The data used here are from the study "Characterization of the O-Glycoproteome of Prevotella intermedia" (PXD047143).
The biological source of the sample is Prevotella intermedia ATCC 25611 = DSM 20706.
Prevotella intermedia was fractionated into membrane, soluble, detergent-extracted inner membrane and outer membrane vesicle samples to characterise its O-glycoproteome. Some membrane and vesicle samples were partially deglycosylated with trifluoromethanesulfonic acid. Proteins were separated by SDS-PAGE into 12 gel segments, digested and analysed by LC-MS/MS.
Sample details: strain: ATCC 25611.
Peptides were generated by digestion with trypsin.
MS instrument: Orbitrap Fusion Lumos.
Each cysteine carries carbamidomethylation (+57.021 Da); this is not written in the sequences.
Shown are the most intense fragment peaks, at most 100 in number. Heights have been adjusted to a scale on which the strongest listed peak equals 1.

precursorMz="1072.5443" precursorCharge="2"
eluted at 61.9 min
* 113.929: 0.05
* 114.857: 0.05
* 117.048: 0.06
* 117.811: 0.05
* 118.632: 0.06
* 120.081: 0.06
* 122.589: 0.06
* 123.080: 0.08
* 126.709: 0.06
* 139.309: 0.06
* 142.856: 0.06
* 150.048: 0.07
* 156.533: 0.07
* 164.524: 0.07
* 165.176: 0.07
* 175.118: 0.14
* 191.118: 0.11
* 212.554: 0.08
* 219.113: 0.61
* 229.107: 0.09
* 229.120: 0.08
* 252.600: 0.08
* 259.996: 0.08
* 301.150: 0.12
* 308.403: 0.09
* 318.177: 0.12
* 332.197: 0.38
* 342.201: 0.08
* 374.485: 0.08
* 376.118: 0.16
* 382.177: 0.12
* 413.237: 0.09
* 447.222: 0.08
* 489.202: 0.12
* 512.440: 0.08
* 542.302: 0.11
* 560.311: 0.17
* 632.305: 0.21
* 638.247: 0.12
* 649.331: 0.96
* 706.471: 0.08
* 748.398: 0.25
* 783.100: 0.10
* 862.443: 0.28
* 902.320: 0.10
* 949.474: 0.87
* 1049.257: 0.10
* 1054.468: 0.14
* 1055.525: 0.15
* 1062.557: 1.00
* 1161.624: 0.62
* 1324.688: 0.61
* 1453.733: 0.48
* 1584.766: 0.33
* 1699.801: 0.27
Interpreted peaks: 175.118 is y1+, 318.177 is y2+, 649.331 is y5+, 748.398 is y6+, 862.443 is y7+, 949.474 is y8+, 1062.557 is y9+, 1161.624 is y10+, 1324.688 is y11+, 1453.733 is y12+, 1584.766 is y13+, 1699.801 is y14+, 219.113 is b2+, 332.197 is b3+, 560.311 is b5+, 301.150 is y2-NH3+, 632.305 is y5-NH3+, 542.302 is b5-H2O+, 191.118 is a2+, 229.120 is internal LD, 342.201 is internal LLD, 376.118 is internal DME, 413.237 is internal ALLD, 489.202 is internal LDME, 120.081 is imm F
Sequence: FALLDMEYVLSNVPAYE[Methyl]R
Confidence: probable, 90%
Modifications: methylation on E17; Formula: C99H150N22O29S; Precursor mass error: +3.8 ppm; Cleavages seen: 14 of 17; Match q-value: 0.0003; Measured neutral mass: 2143.074 Da